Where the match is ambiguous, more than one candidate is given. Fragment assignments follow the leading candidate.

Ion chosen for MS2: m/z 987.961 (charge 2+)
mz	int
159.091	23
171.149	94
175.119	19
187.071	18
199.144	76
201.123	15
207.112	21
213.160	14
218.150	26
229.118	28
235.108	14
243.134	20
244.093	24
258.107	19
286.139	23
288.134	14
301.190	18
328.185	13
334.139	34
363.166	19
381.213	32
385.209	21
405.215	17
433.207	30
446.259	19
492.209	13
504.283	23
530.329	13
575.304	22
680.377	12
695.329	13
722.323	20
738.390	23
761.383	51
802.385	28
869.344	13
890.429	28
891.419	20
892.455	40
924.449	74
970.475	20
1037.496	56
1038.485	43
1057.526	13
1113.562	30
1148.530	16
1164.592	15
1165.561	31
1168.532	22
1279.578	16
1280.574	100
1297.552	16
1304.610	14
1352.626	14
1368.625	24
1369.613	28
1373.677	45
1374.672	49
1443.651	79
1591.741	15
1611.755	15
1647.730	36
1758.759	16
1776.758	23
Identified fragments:
- Imm-W, 159.091
- a2, 171.149
- internal-EG, 187.071
- b2, 199.144
- y2-NH3, 201.123
- y2, 218.150
- internal-VE, 229.118
- internal-N[Deamidated]Q, 244.093
- internal-VEG, 286.139
- b3, 328.185
- internal-EGF, 334.139
- b4, 385.209
- internal-VEGF, 433.207
- y4, 446.259
- y5, 575.304
- b6, 695.329
- y11²⁺, 722.323
- y6, 761.383
- y7, 890.429
- y8, 1037.496
- y9-NH3, 1148.530
- y9, 1165.561
- y10, 1280.574
- y11, 1443.651
- y13, 1647.730
- y14-H2O, 1758.759
- y14, 1776.758
Likeliest peptide: VVEGFYN[Deamidated]QFEWEDIAK (almost certain, 98%)
PTMs: deamidation on N7
Molecular formula: C93H127N19O29
Calculated monoisotopic mass: 1973.9047 Da
Species: Aquifex aeolicus

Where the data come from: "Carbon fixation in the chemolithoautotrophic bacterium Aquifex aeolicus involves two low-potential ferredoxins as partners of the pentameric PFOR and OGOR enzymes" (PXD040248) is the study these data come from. Source species: Aquifex aeolicus. Experimental condition: strain: VF5; material: cells; medium: SME mineral medium with thiosulfate under H2/CO2; time: late exponential phase; extract: total protein extract (5% SDS), S-Trap digestion. Proteins were proteolysed with trypsin. The peptide ions were fragmented by HCD; the mass spectrometer was Q Exactive.